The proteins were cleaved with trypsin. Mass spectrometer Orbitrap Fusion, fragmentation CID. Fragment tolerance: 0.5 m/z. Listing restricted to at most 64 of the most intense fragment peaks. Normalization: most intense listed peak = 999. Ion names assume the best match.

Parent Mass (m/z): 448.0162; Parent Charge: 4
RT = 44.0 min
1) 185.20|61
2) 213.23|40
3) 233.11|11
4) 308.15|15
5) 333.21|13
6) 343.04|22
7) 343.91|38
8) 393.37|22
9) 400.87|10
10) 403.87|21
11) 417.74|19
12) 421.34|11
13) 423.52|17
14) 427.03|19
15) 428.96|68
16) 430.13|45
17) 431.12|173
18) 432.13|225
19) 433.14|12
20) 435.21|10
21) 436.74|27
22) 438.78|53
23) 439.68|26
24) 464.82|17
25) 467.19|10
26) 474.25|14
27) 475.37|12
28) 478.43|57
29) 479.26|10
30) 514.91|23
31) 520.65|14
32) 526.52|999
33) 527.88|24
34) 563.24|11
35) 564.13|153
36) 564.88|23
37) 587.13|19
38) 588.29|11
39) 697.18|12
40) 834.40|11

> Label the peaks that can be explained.
a2 185.20, b2 213.23, y6^2 343.91, y7^2 393.37, y8^2 428.96, y9^2 478.43, y15^3 526.52, y10^2 527.88

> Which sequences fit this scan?
#1 VIGQHEAVVAVANAVRR, probability 0.99

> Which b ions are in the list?
b2.